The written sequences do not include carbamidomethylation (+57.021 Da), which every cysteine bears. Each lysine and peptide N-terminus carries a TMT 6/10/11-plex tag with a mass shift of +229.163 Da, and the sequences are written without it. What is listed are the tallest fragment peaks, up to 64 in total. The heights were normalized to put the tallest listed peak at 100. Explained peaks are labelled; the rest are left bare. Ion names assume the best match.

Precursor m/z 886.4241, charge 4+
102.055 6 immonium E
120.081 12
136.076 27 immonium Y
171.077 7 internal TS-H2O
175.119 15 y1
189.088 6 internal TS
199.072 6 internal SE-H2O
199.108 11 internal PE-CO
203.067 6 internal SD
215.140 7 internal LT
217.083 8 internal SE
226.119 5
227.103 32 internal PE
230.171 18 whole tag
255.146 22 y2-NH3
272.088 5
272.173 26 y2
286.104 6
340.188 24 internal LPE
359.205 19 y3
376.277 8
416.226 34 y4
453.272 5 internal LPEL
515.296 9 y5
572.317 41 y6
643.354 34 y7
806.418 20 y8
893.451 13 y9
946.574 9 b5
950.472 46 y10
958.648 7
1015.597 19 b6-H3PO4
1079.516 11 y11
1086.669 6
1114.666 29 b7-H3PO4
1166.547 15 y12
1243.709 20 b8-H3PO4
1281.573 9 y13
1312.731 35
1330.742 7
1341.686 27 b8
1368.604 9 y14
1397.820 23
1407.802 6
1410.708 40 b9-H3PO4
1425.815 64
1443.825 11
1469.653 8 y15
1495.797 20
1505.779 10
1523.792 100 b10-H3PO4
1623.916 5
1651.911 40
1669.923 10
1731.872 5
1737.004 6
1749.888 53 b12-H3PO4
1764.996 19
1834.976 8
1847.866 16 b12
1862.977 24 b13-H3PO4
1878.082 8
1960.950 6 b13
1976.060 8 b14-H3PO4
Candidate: SGKTNS(ph)VES(ph)LPELLTSDSEGSYAGVGSPR (prob. 85%) or S(ph)GKTNSVES(ph)LPELLTSDSEGSYAGVGSPR (prob. 5%)
Chemical formula: C138[13C]8H240N36[15N]2O59P2
Calculated monoisotopic mass: 3541.6632 Da
Precursor error: +1.2 ppm
Explained intensity: 72%
Backbone bonds with an ion: 19 of 28
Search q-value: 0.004

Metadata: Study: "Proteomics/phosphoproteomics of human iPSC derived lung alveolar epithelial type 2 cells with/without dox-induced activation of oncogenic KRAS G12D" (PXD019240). Sample: Homo sapiens. Sample details: strain: iPSC line with NKX2-1 GFP and SFTPC tdTomato reporters; material: iPSC-derived alveolar epithelial type 2 cells; genotype: doxycycline-inducible KRAS G12D in AAVS1; extract: phosphopeptide enrichment; tmt mix: doxycycline vs vehicle. The digest was prepared with trypsin. Spectrometer: Q Exactive HF-X. Fragment m/z values are singly charged equivalents where a charge could be assigned, and as recorded otherwise.